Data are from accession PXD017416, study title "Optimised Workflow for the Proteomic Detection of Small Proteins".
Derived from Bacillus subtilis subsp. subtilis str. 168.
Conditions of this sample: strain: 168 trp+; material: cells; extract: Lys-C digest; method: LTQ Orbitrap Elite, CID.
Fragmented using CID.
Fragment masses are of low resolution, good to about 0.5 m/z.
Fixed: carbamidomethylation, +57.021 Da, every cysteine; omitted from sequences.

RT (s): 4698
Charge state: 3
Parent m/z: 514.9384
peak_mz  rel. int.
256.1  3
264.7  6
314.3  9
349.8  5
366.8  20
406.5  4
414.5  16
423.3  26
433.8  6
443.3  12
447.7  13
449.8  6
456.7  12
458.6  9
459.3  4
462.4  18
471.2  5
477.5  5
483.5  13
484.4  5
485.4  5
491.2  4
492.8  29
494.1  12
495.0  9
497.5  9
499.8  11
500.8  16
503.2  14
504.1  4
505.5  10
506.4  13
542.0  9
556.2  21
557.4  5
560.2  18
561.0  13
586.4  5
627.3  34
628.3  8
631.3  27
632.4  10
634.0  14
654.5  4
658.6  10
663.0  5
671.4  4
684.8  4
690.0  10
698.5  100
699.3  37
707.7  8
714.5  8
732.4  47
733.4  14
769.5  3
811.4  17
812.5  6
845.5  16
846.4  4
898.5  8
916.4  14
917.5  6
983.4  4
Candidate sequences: {"(+43.01)-DRQIAALTAHFEK": "medium"}
Peak assignments: 314.3 b5^2+; 349.8 b6^2+; 366.8 y6^2+; 423.3 y7^2+ or y3; 443.3 b3; 447.7 b8-18^2+; 462.4 y12^3+; 483.5 b9-18^2+; 556.2 b4; 557.4 b4 M+1; 560.2 y4; 627.3 b5; 628.3 b5 M+1; 631.3 y5; 632.4 y5 M+1; 690.0 b12-18^2+; 698.5 b6; 699.3 b6 M+1; 732.4 y6; 733.4 y6 M+1; 811.4 b7; 812.5 b7 M+1; 845.5 y7; 846.4 y7 M+1; 916.4 y8; 917.5 y8 M+1; 983.4 b9